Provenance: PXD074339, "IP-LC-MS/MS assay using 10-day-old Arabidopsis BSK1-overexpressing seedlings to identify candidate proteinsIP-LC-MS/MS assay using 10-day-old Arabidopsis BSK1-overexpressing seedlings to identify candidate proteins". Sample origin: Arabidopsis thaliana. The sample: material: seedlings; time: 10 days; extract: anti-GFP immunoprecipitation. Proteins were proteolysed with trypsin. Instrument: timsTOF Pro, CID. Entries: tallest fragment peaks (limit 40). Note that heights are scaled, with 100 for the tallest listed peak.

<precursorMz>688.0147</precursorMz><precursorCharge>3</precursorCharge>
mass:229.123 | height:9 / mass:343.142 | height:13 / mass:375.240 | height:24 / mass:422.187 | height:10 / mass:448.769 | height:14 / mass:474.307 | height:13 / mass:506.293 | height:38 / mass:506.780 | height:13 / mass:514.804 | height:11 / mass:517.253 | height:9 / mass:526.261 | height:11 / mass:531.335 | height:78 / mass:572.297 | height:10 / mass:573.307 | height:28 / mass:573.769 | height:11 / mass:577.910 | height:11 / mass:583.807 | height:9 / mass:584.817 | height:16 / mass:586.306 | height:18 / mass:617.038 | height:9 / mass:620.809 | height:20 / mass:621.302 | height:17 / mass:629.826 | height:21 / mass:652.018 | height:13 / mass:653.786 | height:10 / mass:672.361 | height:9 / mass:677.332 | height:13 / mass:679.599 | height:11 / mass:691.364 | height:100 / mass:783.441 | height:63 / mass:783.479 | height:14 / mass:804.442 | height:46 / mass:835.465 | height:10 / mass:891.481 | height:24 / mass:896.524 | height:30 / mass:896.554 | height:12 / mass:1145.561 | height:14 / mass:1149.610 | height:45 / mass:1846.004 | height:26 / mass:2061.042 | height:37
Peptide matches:
1. SESRLPLLDC[Carbamidomethyl]SLC[Carbamidomethyl]GVTVR (prob. 50%)
2. SESRIPLLDC[Carbamidomethyl]SLC[Carbamidomethyl]GVTVR (prob. 50%)
The I/L forms fit the peaks equally well.
Ions assigned under the best match: 229.123 [internal-LD], 375.240 [y3+], 448.769 [b8++], 474.307 [y4+], 506.293 [b9++], 517.253 [y9-H2O++], 526.261 [y9++], 531.335 [y5+], 573.307 [b5+], 586.306 [b10++], 620.809 [b11-H2O++], 621.302 [b11-NH3++], 629.826 [b11++], 691.364 [y6+], 783.441 [b7+], 804.442 [y7+], 891.481 [y8+], 896.524 [b8+], 1846.004 [y16+]